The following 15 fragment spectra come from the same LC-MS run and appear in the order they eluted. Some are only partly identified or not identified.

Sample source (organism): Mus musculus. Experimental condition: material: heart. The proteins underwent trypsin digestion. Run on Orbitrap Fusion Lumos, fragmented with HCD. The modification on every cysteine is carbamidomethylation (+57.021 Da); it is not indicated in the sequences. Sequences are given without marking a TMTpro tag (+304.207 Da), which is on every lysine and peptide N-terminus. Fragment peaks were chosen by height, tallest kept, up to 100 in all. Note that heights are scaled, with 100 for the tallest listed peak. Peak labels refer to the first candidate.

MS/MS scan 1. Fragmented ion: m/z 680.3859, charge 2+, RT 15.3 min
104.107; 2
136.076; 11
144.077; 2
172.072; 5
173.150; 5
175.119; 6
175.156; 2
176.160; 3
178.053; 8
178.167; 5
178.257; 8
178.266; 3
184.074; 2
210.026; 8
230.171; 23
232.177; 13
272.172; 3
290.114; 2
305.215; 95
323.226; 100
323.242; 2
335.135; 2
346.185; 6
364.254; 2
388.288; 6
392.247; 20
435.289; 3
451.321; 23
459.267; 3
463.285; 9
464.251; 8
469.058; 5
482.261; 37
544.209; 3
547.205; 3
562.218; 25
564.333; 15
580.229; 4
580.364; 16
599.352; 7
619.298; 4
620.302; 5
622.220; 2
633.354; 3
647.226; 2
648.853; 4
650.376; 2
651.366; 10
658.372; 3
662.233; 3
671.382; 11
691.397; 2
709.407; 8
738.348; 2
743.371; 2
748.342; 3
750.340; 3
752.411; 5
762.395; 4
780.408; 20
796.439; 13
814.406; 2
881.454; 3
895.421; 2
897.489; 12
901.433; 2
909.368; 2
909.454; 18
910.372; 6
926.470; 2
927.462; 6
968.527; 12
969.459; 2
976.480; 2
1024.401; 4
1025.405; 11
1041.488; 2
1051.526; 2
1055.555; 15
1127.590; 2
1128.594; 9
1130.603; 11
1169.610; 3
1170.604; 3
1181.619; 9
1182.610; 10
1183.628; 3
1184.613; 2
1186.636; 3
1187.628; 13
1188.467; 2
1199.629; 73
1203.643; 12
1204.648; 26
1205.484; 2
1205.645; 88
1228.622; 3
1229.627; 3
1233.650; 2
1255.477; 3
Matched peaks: cleaved tag 305.215; y1 451.321; b5 780.408; b1 392.247; b6 909.454; y2 580.364; b3 564.333; y4 796.439; y5 897.489; y6 968.527; parent-H2O++ 671.382; b4 651.366; b2 463.285; y3 709.407; a5 752.411; b5-H2O 762.395; a2 435.289; a6 881.454; b4-H2O 633.354; y3-H2O 691.397; a1 364.254
Assignment: SATSEEK, probability 0.99
Elemental formula: C45[13C]14H100N10[15N]4O21

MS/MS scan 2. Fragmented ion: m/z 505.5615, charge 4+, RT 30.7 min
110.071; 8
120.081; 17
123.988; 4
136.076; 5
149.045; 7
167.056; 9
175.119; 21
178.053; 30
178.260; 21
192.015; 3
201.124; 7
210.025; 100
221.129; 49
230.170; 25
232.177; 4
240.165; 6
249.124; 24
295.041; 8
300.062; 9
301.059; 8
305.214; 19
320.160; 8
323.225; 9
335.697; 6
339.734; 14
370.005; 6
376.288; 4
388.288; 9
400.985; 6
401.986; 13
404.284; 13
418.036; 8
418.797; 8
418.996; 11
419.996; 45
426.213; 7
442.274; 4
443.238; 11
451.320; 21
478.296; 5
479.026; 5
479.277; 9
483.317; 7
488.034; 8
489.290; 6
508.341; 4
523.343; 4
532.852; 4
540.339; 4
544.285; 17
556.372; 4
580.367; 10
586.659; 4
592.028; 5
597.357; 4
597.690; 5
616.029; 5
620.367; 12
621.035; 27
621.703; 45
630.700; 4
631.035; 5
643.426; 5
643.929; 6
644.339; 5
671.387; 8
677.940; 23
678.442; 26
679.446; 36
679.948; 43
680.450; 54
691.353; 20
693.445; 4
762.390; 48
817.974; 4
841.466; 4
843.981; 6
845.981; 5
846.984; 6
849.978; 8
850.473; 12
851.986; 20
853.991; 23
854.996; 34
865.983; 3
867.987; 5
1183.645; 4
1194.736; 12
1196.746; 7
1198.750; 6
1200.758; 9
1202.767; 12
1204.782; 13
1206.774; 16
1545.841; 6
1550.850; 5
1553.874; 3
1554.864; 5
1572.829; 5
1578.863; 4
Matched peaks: y1 175.119; cleaved tag 305.214; Imm-F 120.081; y3++ 339.734; b1 404.284; b6++ 671.387; b2++ 418.797; b3++ 483.317; b7+++ 592.028; b4++ 540.339; y7 1183.645; a1 376.288
Assignment: VKENFDKAR, probability 0.90
Elemental formula: C72[13C]21H154N18[15N]6O24
From protein: Retinol-binding protein 4 (Rbp4, Q00724)
Protein positions: 29-37

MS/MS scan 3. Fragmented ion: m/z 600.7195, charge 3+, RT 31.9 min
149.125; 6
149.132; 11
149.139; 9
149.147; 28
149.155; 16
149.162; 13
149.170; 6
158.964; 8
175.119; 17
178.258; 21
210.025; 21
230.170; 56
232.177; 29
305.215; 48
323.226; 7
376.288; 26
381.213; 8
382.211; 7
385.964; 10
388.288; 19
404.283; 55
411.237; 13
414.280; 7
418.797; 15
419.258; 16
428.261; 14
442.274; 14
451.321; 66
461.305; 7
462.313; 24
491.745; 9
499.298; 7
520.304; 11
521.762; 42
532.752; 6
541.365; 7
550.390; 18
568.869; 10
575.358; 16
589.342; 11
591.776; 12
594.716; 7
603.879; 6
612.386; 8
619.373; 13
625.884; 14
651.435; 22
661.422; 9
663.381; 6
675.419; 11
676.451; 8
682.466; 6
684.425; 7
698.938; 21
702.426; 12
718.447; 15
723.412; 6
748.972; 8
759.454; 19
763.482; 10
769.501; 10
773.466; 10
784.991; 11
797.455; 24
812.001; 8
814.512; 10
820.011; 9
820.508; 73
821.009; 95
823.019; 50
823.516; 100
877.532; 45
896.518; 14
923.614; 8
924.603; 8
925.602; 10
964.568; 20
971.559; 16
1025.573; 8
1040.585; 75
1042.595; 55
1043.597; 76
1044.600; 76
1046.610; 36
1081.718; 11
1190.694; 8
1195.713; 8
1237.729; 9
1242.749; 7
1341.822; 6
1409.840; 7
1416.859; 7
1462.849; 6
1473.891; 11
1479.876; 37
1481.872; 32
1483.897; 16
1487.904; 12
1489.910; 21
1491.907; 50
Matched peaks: y1 451.321; b1 404.283; cleaved tag 305.215; y5 877.532; a1 376.288; b3++ 462.313; y3 651.435; y7++ 698.938; y6 964.568; y2 550.390; b5++ 575.358; b2++ 418.797; b6++ 625.884; b7++ 675.419; b3 923.614; parent-H2O+++ 594.716
Assignment: VKSPETVK, probability 0.99
Elemental formula: C63[13C]21H145N13[15N]6O22
From protein: Titin (Ttn, A2ASS6)
Protein positions: 34462-34469
Probable second peptide in the scan: HFLAPGVR (2+, m/z 600.86): y1 175.119; y4 428.261; y5 499.298; b2 589.342; y6 612.386; b3 702.426; y7 759.454; b4 773.466

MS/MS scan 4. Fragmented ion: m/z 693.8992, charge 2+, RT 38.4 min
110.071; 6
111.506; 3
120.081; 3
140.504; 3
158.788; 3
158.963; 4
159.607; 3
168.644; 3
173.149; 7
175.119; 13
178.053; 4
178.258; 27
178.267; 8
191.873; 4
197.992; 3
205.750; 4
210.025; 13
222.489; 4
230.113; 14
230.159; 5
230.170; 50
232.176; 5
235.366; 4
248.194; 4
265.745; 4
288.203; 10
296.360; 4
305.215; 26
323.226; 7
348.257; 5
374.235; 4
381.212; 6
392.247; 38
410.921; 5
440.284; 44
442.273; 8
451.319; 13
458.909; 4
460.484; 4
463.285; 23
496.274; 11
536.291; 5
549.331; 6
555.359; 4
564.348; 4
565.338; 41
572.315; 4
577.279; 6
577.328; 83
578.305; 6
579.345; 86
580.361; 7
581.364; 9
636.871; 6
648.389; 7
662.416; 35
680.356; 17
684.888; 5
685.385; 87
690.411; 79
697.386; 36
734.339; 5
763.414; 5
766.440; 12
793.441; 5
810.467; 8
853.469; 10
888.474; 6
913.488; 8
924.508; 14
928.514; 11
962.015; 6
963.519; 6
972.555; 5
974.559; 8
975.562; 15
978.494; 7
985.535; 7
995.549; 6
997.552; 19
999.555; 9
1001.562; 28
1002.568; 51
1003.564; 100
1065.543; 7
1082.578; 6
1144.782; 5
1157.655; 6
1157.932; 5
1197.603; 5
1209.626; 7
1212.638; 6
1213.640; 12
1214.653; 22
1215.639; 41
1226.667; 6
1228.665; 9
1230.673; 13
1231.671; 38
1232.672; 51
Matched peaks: parent-NH3++ 685.385; b3 577.328; b4 690.411; b1 392.247; y5 697.386; a4 662.416; cleaved tag 305.215; b2 463.285; y5-NH3 680.356; y7 924.508; y1 175.119; y6 810.467; a3 549.331; y8 995.549; Imm-H 110.071; y6-NH3 793.441; parent-H2O++ 684.888
Assignment: SANLTRHQR, probability 0.85; or SANLTHRQR, probability 0.05
Two adjacent residues could be the other way round.
Elemental formula: C51[13C]7H100N20[15N]2O17
From protein: Zinc finger protein 84 (Zfp84, Q9D654)
Protein positions: 345-353

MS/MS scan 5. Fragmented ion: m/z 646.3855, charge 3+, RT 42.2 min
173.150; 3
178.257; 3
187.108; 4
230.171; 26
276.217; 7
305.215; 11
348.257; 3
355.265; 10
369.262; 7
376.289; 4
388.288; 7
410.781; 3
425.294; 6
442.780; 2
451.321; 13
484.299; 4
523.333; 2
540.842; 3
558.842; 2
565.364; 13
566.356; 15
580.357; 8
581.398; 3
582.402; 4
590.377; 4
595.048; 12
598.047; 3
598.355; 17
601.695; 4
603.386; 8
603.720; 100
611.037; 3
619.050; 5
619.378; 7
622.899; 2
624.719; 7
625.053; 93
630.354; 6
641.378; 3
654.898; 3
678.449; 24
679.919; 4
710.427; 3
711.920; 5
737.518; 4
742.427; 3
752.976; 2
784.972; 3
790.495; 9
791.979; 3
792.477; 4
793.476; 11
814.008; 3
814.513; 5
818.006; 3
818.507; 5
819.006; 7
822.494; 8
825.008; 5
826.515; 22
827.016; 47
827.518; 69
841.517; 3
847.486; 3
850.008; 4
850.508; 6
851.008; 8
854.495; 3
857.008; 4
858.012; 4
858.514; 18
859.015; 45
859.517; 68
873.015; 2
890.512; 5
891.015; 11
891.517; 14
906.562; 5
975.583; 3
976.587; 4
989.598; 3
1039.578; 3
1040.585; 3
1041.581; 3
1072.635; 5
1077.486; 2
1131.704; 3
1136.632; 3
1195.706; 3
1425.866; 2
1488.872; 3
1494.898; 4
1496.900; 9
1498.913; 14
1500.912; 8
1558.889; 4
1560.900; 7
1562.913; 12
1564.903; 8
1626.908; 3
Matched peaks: parent-CH4SO+++ 625.053; y3 678.449; y2 565.364; y1 451.321; y4 793.476; cleaved tag 305.215; b1++ 369.262; b5++ 630.354; y5 906.562; b1 737.518; y7-CH4SO 1136.632; y6-CH4SO 989.598; b5-CH4SO 1195.706; b2++ 442.780
Assignment: KM(+15.99)M(+15.99)LDLNK, probability 0.90
Elemental formula: C66[13C]21H152N14[15N]6O23S2
From protein: Trifunctional enzyme subunit beta, mitochondrial (Hadhb, Q99JY0)
Protein positions: 182-189

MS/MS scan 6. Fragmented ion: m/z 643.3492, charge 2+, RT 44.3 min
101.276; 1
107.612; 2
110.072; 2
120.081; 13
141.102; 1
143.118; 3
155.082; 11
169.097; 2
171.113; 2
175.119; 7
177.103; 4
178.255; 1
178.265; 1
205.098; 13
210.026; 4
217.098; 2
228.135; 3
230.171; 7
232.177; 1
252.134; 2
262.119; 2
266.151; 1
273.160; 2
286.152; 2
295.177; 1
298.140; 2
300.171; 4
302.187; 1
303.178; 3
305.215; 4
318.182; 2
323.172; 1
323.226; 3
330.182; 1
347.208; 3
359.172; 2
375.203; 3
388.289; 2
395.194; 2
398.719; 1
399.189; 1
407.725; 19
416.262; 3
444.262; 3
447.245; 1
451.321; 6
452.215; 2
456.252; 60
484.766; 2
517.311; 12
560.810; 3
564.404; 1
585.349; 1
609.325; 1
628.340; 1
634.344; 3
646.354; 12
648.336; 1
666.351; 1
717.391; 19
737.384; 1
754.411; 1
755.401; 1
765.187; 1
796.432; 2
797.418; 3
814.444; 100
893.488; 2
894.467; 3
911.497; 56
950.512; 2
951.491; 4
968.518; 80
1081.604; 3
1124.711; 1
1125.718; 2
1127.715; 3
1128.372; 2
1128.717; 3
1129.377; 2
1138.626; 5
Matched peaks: no ion series assigned
Assignment: no confident match

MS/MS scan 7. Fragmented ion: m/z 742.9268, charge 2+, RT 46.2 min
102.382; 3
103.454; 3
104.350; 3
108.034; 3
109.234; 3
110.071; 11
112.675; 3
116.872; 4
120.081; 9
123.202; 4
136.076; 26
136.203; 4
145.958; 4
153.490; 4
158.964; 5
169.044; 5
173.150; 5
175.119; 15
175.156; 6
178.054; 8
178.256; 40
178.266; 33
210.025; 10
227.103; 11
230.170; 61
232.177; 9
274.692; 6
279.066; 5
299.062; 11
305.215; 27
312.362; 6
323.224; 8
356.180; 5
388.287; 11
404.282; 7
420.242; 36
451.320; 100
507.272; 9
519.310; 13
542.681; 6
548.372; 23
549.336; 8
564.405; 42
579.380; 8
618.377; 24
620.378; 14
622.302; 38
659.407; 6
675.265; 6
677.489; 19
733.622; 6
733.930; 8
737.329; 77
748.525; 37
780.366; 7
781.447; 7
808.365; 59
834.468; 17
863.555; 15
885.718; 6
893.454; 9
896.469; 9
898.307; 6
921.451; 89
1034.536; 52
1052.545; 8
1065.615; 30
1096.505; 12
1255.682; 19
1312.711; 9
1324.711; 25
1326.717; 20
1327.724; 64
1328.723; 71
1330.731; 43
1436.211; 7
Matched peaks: y1 451.320; b6 921.451; b4 737.329; b5 808.365; b7 1034.536; y2 564.405; b3 622.302; y4 748.525; b1 420.242; y7 1065.615; cleaved tag 305.215; y3 677.489; y5 863.555; a6 893.454; b2 507.272; a5 780.366
Assignment: DSDDALLK, probability 0.99
Elemental formula: C52[13C]14H111N11[15N]4O22
From protein: 26S proteasome non-ATPase regulatory subunit 4 (Psmd4, O35226)
Protein positions: 255-262

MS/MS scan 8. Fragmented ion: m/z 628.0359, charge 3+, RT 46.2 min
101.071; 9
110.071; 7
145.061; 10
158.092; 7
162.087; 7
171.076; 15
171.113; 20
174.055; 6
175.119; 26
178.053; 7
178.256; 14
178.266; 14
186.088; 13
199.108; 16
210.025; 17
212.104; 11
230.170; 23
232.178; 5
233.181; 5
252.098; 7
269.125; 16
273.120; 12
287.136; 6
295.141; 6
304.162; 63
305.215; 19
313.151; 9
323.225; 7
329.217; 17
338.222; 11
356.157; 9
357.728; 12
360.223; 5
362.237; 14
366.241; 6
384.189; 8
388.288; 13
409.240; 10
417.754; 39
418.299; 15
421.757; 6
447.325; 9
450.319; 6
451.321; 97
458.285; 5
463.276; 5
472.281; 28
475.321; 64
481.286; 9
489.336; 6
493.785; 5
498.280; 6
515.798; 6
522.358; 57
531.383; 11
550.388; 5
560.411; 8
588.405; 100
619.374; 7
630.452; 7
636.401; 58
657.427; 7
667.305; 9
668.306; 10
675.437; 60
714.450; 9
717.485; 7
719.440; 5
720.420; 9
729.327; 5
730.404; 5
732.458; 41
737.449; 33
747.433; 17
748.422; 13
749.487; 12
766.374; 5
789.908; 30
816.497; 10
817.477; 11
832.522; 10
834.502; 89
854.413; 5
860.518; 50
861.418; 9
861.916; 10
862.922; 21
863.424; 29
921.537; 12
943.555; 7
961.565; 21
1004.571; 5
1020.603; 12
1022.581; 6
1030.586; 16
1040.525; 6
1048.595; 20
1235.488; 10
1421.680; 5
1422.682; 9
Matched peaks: b3 588.405; y1 451.321; y5 834.502; b2 475.321; b4 675.437; y3 636.401; y2 522.358; b6 860.518; b5 732.458; y5++ 417.754; y4 737.449; b7 961.565; b8 1048.595; int. PT-CO 171.113; cleaved tag 305.215; b8-H2O 1030.586; int. PT 199.108; int. GQT-H2O 269.125; b1 362.237; int. GQ 186.088; a8 1020.603; int. SGQ 273.120; y6 921.537; y5-NH3 817.477; int. SG 145.061; a6 832.522; y5-NH3++ 409.240; y5-H2O 816.497; y4-NH3 720.420; Imm-Q 101.071; b5-H2O 714.450; int. PTN 313.151; a2 447.325; int. PTNA 384.189; a3 560.411; b7-H2O 943.555; y3-NH3 619.374; b4-H2O 657.427; int. GQ-CO 158.092; int. PTN-H2O 295.141; y7 1022.581; int. GQT 287.136; y7-H2O 1004.571; y4-H2O++ 360.223; y4-H2O 719.440
Assignment: GLLSGQTSPTNAK, probability 0.99
Elemental formula: C69[13C]14H142N18[15N]4O26
From protein: BLOC-1-related complex subunit 5 (Borcs5, Q9D920)
Protein positions: 68-80

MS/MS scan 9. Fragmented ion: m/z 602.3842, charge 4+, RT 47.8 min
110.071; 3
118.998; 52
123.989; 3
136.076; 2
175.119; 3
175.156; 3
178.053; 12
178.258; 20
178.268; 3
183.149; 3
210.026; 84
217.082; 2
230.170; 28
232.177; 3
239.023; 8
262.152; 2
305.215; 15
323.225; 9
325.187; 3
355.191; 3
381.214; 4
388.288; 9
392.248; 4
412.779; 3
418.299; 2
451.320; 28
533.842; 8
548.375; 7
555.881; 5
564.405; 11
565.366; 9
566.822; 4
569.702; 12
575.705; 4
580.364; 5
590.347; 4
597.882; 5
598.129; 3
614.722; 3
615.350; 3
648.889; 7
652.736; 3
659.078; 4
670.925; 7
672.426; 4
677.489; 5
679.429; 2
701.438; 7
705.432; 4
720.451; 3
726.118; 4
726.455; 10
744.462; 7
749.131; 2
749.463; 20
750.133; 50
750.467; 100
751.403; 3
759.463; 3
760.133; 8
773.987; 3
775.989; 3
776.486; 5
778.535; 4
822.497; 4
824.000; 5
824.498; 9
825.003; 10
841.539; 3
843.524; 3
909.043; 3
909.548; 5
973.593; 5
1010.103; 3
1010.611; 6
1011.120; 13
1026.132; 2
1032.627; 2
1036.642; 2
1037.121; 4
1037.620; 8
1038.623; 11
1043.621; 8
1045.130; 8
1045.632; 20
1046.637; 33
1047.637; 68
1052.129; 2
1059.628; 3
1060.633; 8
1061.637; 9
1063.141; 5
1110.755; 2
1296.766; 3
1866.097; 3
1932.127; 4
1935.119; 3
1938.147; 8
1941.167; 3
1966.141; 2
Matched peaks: y1 451.320; cleaved tag 305.215; y2 565.366; b4++ 533.842; b6++ 648.889; y6++ 670.925; parent-H2O++++ 597.882; y4++ 555.881; b7++ 705.432; b1 392.248; y9+++ 672.426; b9+++ 652.736; b8+++ 614.722; b2++ 412.779; parent-NH3++++ 598.129; b6 1296.766; y4 1110.755
Assignment: SKIETELKNK, probability 0.90
Elemental formula: C83[13C]28H192N18[15N]8O30
From protein: Calcyclin-binding protein (Cacybp, Q9CXW3)
Protein positions: 36-45

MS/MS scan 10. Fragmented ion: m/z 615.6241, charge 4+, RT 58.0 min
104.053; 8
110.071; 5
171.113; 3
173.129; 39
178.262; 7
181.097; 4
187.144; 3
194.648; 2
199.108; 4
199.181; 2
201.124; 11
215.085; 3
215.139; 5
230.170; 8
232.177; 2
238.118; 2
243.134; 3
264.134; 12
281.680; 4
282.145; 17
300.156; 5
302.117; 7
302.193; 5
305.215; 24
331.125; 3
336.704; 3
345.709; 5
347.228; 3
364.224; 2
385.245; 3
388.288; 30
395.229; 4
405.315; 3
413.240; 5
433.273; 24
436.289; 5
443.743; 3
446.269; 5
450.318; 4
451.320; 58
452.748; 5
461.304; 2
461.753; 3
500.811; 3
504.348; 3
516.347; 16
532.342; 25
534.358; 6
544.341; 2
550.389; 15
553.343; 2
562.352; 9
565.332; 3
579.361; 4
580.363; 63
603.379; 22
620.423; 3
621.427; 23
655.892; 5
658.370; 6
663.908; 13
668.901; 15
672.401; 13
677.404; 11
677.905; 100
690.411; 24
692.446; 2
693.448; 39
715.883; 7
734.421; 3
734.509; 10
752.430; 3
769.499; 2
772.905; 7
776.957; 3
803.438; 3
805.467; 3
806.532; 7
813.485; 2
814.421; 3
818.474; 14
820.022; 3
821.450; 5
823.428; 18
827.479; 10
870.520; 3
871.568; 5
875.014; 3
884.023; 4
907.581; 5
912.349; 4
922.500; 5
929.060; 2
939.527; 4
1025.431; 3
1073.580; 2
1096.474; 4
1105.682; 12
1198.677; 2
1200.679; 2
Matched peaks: b7++ 677.905; y2 580.363; y1 451.320; y3 693.448; b2 532.342; b4 690.411; b1 433.273; cleaved tag 305.215; b3 603.379; int. PTT-H2O 282.145; int. TK-H2O 516.347; b7-H2O++ 668.901; b10-H2O++ 818.474; b4-H2O 672.401; y7 1105.682; b10++ 827.479; y2-H2O 562.352; Imm-M 104.053; y4 806.532; int. TK 534.358; b5 821.450; int. TI 215.139; int. PTT 300.156; y5 907.581; int. PTTI 413.240; b6 922.500; int. PT-H2O 181.097; b11++ 884.023; int. PT 199.108; y2-H2O++ 281.680; b11-H2O++ 875.014; b9++ 776.957; int. VA 171.113; int. SMTK 752.430; int. TI-CO 187.144; int. IE 243.134; b5-H2O 803.438; y9++ 820.022; y3++ 347.228; a2 504.348; y7++ 553.343; y8++ 769.499; y7-H2O++ 544.341; y11++ 929.060
Assignment: QVASMTKPTTIIEK, probability 0.99
Elemental formula: C91[13C]21H194N20[15N]6O31S
From protein: Fatty acid-binding protein, heart (Fabp3, P11404)
Protein positions: 32-45

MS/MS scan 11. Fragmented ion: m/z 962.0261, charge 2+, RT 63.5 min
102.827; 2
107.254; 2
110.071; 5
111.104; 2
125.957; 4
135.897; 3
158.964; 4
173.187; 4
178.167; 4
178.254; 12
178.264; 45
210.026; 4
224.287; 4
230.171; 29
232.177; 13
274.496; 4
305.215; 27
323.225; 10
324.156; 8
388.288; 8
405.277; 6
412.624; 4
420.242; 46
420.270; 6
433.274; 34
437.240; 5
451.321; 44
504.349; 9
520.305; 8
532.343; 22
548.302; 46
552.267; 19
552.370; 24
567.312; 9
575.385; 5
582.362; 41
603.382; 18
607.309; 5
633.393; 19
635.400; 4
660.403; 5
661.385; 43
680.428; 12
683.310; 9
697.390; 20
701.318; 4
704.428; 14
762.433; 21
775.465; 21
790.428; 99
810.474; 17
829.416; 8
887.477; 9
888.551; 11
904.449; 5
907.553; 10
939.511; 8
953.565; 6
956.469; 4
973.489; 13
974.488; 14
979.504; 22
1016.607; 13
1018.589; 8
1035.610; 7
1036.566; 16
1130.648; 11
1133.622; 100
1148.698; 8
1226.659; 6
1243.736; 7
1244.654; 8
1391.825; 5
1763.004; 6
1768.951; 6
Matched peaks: y7 1133.622; b4 790.428; b1 420.242; b2 548.302; y1 451.321; b3 661.385; y2 582.362; cleaved tag 305.215; a4 762.433; y3 697.390; a3 633.393; int. PPEID 552.267; y4 810.474; y6 1036.566; int. PPEIDM 683.310; b5 887.477; y7++ 567.312; int. EPP 324.156; y8-H2O 1244.654; y5 939.511; a2 520.305; b8 1226.659; int. LEPP 437.240
Assignment: DQLEPPEIDMK, probability 0.99
Elemental formula: C72[13C]14H141N15[15N]4O27S
From protein: Titin (Ttn, A2ASS6)
Protein positions: 28258-28268
Probable second peptide in the scan: QVATALQNLQTK (2+, m/z 962.08): b2 532.343; y2 552.370; b3 603.382; y3 680.428; b4 704.428; b5 775.465; b6 888.551; y5 907.553; b7 1016.607; y6 1035.610; b8 1130.648; y7 1148.698; b9 1243.736; y10 1391.825

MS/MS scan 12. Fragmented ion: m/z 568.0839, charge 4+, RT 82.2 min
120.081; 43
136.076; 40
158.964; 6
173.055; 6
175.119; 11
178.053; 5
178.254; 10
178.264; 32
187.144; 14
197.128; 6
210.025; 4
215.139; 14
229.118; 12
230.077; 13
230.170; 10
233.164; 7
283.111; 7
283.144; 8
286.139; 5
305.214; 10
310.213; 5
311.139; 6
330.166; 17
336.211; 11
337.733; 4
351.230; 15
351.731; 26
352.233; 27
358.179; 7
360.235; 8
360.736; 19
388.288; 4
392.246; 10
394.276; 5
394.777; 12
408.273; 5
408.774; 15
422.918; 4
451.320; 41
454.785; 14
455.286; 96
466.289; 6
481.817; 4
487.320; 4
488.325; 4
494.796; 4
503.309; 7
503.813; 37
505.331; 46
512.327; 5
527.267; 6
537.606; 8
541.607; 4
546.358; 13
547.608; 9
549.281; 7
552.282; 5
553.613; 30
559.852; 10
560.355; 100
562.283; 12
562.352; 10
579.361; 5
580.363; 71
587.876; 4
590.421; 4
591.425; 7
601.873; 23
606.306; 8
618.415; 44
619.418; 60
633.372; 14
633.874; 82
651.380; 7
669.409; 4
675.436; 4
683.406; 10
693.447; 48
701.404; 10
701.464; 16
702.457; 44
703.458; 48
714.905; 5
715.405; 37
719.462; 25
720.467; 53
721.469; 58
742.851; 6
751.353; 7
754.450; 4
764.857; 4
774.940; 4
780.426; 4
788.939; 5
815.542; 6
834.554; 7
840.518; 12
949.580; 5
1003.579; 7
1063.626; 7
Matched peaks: b5++ 560.355; b3++ 455.286; b6++ 633.874; y2 580.363; y3 693.447; Imm-F 120.081; y1 451.320; Imm-Y 136.076; b7++ 715.405; b4++ 503.813; y4 840.518; y2-H2O 562.352; cleaved tag 305.214; y5 1003.579; int. PLM(+15.99) 358.179; b8++ 788.939; y3-H2O 675.436; b8-NH3++ 780.426
Assignment: GKDPLM(+15.99)YFIEK, probability 0.99
Elemental formula: C87[13C]21H172N16[15N]6O27S
From protein: Myomesin 2 (Myom2, Q14BI5)
Protein positions: 538-548

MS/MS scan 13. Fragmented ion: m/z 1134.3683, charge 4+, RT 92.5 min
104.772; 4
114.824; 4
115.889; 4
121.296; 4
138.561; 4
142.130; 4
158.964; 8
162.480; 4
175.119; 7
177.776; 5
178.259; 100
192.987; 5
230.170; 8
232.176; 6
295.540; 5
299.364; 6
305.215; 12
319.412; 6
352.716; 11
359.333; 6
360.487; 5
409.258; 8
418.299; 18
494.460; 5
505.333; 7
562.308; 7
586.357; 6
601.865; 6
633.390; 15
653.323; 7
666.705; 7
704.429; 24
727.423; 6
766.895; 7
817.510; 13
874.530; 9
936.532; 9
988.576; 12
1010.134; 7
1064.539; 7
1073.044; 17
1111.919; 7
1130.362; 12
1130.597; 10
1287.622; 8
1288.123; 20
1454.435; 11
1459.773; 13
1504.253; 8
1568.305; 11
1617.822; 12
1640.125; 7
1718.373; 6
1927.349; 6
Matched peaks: b4 704.429; y23++ isotope 1288.123; b1 418.299; y19++ 1073.044; b3 633.390; b5 817.510; b7 988.576; cleaved tag 305.215; b6 874.530; y23++ 1287.622; b2 505.333; y19-NH3++ 1064.539; y5 562.308; y11++ 653.323; y1 175.119; y13++ 766.895
Assignment: LSQALGNITVVQKGEQDLISNGQQVLVCNQEGSSRR, probability 0.90
Elemental formula: C178[13C]14H327N55[15N]4O64S
From protein: ATP-dependent (S)-NAD(P)H-hydrate dehydratase (Naxd, Q9CZ42)
Protein positions: 230-265

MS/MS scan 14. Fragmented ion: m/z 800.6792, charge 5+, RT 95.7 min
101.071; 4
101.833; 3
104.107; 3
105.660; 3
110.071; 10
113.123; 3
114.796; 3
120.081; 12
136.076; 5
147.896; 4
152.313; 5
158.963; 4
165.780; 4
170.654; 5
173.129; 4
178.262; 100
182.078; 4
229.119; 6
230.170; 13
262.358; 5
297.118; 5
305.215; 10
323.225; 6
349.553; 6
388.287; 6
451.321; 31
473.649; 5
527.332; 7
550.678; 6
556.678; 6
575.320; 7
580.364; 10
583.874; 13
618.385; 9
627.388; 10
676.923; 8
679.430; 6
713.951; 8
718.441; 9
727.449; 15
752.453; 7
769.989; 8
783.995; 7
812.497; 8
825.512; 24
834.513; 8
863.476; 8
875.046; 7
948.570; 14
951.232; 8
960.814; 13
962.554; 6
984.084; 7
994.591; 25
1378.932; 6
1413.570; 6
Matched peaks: y1 451.321; y6 994.591; b11-H2O++ 825.512; b9++ 727.449; b13++ 948.570; b6++ 583.874; Imm-F 120.081; b7++ 627.388; y2 580.364; cleaved tag 305.215; Imm-H 110.071; b7-H2O++ 618.385; b9-H2O++ 718.441; b11++ 834.513; y7++ 713.951; b8++ 676.923; b10++ 783.995; b12-H2O++ 875.046; b5++ 527.332; b14++ 984.084; y9+++ 556.678; int. VE 229.119; y3 679.430; Imm-Q 101.071
Assignment: AGKSTISVTLTVEAVEHQIKPAFVEK, probability 0.99
Elemental formula: C157[13C]28H308N36[15N]8O51
From protein: Titin (Ttn, A2ASS6)
Protein positions: 1542-1567

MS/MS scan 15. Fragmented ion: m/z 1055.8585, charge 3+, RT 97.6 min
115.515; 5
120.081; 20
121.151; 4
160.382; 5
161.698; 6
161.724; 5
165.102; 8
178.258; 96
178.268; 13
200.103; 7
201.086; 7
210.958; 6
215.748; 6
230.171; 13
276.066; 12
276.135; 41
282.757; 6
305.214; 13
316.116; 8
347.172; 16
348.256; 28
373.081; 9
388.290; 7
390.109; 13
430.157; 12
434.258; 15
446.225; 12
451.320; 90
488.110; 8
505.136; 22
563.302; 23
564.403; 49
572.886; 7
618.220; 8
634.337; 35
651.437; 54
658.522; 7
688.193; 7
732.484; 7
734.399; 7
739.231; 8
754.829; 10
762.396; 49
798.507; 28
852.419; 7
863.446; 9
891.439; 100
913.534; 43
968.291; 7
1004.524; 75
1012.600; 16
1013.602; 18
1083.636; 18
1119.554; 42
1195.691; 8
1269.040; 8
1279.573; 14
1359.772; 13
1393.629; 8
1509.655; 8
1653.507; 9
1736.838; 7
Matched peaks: b5 891.439; y1 451.320; b6 1004.524; y3 651.437; b4 762.396; y2 564.403; y5 913.534; b7 1119.554; int. FQ 276.135; b3 634.337; y4 798.507; b2 563.302; int. DCND 505.136; Imm-F 120.081; y7 1083.636; y6 isotope 1013.602; int. FQA 347.172; y6 1012.600; b1 434.258; b8 1279.573; cleaved tag 305.214; int. DCN 390.109; int. NDEA 430.157; int. DC 276.066; a5 863.446; int. DEA 316.116; b9 1393.629; a4 734.399; int. AQ 200.103; int. EA 201.086
Assignment: EEAQEIDCNDEAVFQAVDFSLK, probability 0.99
Elemental formula: C125[13C]14H215N29[15N]4O48S